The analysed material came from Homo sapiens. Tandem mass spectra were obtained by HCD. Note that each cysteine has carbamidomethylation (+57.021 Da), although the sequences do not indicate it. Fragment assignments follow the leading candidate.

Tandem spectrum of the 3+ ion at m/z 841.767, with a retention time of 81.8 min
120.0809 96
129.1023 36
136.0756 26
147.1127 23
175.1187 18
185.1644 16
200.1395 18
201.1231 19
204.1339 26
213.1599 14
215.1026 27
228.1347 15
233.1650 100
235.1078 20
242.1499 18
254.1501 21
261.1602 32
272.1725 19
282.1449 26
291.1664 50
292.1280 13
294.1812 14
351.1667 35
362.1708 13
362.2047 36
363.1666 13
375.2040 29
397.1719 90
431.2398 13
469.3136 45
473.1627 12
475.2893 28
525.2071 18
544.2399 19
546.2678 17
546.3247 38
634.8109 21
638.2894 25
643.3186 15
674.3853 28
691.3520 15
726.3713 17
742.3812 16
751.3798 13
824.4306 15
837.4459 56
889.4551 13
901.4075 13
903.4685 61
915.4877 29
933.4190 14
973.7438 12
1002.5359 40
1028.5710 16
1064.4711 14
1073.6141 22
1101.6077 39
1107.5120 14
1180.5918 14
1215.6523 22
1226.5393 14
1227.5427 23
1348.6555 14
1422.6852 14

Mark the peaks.
147.1127 = y1 +K | 204.1339 = y2 +G | 291.1664 = y3 +S | 362.2047 = y4 +A | 475.2893 = y5 +L | 546.3247 = y6 +A | 674.3853 = y7 +Q | 837.4459 = y8 +Y | 1180.5918 = y11 +DDL | 1422.6852 = y13 +NQ | 261.1602 = b2 +FI | 375.2040 = b3 +N | 903.4685 = b8 | 1002.5359 = b9 +V | 1101.6077 = b10 +V | 1215.6523 = b11 +N | 129.1023 = y1-H2O | 233.1650 = a2 | 1073.6141 = a10 | 200.1395 = IN-CO internal | 201.1231 = IS internal | 215.1026 = DV internal | 228.1347 = IN internal | 292.1280 = YQ internal | 363.1666 = YQA internal | 473.1627 = NQDD internal | 120.0809 = immonium F | 136.0756 = immonium Y

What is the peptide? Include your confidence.
FINISRGDVVNQDDLYQALASGK, almost certain, 99%

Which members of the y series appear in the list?
y1, y2, y3, y4, y5, y6, y7, y8, y11 and y13.

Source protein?
Glyoxylate reductase/hydroxypyruvate reductase (GRHPR, Q9UBQ7), residues 240 to 262.